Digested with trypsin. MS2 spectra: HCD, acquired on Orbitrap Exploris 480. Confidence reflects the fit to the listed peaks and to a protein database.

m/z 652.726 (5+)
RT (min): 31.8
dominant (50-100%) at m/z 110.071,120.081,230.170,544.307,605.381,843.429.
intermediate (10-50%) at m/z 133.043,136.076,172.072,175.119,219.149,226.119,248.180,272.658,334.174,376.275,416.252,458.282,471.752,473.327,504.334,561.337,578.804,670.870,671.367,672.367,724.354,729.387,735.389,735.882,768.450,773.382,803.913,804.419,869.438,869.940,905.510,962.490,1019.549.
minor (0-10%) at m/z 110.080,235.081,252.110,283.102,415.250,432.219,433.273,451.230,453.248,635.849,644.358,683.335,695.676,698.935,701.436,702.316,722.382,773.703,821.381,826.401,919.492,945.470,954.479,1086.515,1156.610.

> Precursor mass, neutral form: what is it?
3258.594 Da, where the mass equals 5 times (m/z − 1.00728).

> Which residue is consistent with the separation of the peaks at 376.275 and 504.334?
The spacing comes out at 128.059. That corresponds to glutamine (Q), residue mass 128.059.

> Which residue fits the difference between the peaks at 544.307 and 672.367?
The residue mass of glutamine (Q) is 128.059, which matches the gap of 128.060.

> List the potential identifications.
(+229.16)-WQQGNVFSC(+57.02)SVMHEALHNHYTQK(+229.16)
P(correct): 0.99
Other contenders: nothing close

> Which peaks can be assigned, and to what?
110.07 -> H immonium, 120.08 -> F immonium, 133.04 -> C(cam) immonium, 136.08 -> Y immonium, 172.07 -> int(GN), 230.17 -> intact tag, 252.11 -> int(HN), 334.17 -> int(VFS), 376.28 -> y1, 416.25 -> b1, 451.23 -> int(HEAL), 453.25 -> y5++, 504.33 -> y2, 544.31 -> b2, 578.80 -> y7++, 605.38 -> y3, 670.87 -> y9++, 671.37 -> y9++ isotope, 672.37 -> b3, 724.35 -> y16+++, 729.39 -> b4, 735.39 -> y10++, 768.45 -> y4, 773.38 -> y17+++, 803.91 -> y11++, 804.42 -> y11++ isotope, 826.40 -> b5-NH3, 843.43 -> b5, 869.44 -> y12++, 869.94 -> y12++ isotope, 905.51 -> y5, 962.49 -> y14++, 1019.55 -> y6, 1156.61 -> y7

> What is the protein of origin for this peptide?
Immunoglobulin gamma-1 heavy chain (P0DOX5), residues 419 to 441; it is shared, with other genes numbering 2.